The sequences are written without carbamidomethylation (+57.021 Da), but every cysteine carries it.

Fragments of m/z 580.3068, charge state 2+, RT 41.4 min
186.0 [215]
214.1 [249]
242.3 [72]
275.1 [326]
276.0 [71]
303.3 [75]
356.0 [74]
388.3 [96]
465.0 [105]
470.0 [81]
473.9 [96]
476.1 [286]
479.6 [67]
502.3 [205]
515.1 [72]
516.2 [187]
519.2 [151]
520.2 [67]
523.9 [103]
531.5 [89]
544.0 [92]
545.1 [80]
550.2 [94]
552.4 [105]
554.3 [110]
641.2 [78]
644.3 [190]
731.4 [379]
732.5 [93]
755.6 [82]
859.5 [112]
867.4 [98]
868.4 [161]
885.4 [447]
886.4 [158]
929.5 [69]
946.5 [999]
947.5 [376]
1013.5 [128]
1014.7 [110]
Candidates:
1. NVSQSAANIKQ (very strong, 99%)
PTMs: none
Elemental formula: C47H82N16O18
Error: -0.2 ppm
Cleavages seen: 8 of 10
Neutral mass: 1158.599 Da
Peak labels:
- 186.0: a2+
- 214.1: b2+
- 275.1: y2+
- 388.3: y3+
- 473.9: y9++
- 502.3: y4+
- 516.2: b5+
- 641.2: b7-NH3+
- 644.3: y6+
- 731.4: y7+
- 732.5: y7+ iso1
- 859.5: y8+
- 867.4: b9-H2O+
- 868.4: b9-NH3+
- 885.4: b9+
- 886.4: b9+ iso1
- 929.5: y9-NH3+
- 946.5: y9+
- 947.5: y9+ iso1
- 1013.5: b10+

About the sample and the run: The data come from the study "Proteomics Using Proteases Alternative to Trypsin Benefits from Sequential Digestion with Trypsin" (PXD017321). The biological source of the sample is Schizosaccharomyces pombe OY26. The study compares proteases alternative to trypsin (elastase, AspN, GluC, chymotrypsin, proteinase K), alone or in sequential digestion with trypsin, for protein identification and sequence coverage in fission yeast whole cell lysates. The runs deposited here are replicate digests of one lysate with AspN or GluC. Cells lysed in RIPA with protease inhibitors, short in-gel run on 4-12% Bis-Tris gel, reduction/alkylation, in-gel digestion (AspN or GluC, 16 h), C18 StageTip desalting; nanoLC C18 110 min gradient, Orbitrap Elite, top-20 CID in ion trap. The sample: strain: oy26; material: whole cell lysate; extract: in-gel digest with GluC. The peptides result from digestion with Glu-C. Acquisition: CID on LTQ Orbitrap Elite. Expect fragment mass errors of up to 0.5 m/z.